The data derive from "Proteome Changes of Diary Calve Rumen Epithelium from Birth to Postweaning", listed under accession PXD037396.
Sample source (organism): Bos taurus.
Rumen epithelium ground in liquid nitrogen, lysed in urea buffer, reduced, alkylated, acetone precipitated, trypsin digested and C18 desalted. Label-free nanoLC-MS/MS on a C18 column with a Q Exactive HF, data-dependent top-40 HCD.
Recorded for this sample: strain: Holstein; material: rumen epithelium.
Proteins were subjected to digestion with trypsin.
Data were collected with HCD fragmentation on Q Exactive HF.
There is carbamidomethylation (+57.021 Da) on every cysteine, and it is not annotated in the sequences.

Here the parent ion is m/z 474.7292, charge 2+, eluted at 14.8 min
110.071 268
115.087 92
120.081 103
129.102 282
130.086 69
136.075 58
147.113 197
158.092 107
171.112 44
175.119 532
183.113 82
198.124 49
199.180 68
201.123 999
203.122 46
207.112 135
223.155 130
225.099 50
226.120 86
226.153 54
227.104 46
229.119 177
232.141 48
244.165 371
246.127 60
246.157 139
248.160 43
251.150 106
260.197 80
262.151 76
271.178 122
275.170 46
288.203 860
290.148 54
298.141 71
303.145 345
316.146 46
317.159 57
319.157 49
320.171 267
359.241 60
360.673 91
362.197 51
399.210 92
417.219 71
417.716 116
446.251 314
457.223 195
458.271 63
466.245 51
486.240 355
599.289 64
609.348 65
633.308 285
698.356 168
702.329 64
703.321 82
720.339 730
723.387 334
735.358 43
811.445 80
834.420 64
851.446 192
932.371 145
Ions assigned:
m/z 175.119: y1 +R
m/z 262.151: y2 +S
m/z 399.210: y3 +H
m/z 486.240: y4 +S
m/z 633.308: y5 +F
m/z 317.159: y5²⁺
m/z 720.339: y6 +S
m/z 360.673: y6²⁺
m/z 417.219: y7²⁺ +L
m/z 229.119: b2 +DL
m/z 316.146: b3 +S
m/z 158.092: y1-NH3
m/z 702.329: y6-H2O
m/z 703.321: y6-NH3
m/z 298.141: b3-H2O
m/z 201.123: a2
m/z 225.099: int(SH)
m/z 110.071: imm(H)
m/z 120.081: imm(F)
Candidate: DLSFSHSR (prob. 99%)
Precursor mass error: -2.4 ppm
Explained intensity: 41%
Bond coverage: 7 of 7
Source protein: Plakophilin-1 (PKP1, Q28161)
Residues: 224-231
Protein's organism: Bos taurus
Precursor neutral mass: 947.444 Da